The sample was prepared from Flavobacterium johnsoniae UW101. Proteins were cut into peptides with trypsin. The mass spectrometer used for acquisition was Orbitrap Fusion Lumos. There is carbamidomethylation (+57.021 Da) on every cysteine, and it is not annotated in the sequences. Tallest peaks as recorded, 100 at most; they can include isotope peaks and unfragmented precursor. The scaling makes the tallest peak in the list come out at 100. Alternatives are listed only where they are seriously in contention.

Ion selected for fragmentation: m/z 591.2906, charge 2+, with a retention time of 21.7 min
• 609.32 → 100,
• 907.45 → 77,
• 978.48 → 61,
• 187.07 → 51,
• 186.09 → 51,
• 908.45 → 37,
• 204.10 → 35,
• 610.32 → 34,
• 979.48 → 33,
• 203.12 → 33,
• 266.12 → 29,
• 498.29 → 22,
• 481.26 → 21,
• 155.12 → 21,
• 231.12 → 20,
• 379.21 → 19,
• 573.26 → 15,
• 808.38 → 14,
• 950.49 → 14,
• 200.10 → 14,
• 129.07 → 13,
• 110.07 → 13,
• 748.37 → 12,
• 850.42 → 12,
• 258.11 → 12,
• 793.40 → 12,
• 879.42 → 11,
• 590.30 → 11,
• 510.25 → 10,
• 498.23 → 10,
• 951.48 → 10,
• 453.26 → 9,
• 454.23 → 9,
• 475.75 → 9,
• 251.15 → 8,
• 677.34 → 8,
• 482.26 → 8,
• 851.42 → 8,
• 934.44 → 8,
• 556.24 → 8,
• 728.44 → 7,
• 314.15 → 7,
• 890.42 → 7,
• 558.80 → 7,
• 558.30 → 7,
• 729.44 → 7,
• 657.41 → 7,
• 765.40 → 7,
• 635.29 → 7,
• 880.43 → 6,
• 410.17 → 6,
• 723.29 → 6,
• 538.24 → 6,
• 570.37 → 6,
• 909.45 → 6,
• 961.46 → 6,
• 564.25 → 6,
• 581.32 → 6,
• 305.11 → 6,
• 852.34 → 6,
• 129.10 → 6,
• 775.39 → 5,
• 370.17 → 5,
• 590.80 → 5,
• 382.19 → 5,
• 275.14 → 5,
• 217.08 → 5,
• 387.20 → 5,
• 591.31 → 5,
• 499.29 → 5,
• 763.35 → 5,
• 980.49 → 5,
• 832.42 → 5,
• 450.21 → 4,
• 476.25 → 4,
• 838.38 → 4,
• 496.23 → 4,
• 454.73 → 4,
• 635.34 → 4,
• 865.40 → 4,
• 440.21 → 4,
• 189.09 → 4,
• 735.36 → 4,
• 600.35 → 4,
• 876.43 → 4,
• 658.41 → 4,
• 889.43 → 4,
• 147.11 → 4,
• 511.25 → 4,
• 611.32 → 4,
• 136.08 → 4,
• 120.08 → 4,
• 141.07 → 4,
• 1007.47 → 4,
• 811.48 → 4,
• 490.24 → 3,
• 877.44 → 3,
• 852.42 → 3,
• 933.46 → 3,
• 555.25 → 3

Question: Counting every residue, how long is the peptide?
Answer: Its length is 12 residues.

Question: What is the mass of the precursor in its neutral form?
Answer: It comes to 1180.567 Da, via (m/z − 1.00728) × 2.

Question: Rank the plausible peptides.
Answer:
  VMIHQPSGGAQG (99%)

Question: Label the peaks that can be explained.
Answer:
  110.07 imm H
  129.07 internal GA
  186.09 y2-H2O
  187.07 y2-NH3
  200.10 internal AQ
  203.12 a2
  204.10 y2
  231.12 b2
  251.15 internal IH
  258.11 y3-NH3
  266.12 internal HQ
  275.14 y3
  314.15 y4-H2O
  370.17 internal QPSG
  379.21 internal IHQ
  382.19 internal MIH
  450.21 internal HQPS
  453.26 a4
  454.23 b9^2
  454.73 b9^2 iso1
  481.26 b4
  482.26 b4 iso1
  498.23 internal PSGGAQ
  510.25 internal MIHQ
  511.25 internal MIHQ iso1
  555.25 y7-H2O
  556.24 y7-NH3
  573.26 y7
  581.32 a5
  609.32 b5
  610.32 b5 iso1
  611.32 b5 iso2
  775.39 b7-H2O
  793.40 b7
  832.42 b8-H2O
  838.38 y9
  850.42 b8
  851.42 b8 iso1
  852.42 b8 iso2
  889.43 b9-H2O
  890.42 b9-NH3
  907.45 b9
  908.45 b9 iso1
  909.45 b9 iso2
  933.46 y10-H2O
  934.44 y10-NH3
  950.49 a10
  961.46 b10-NH3
  978.48 b10
  979.48 b10 iso1
  980.49 b10 iso2

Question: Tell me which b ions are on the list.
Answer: b2, b4, b5, b7, b8, b9 and b10.

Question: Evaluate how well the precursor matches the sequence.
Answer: Referenced to the computed m/z of 591.2902, the error is +0.6 ppm.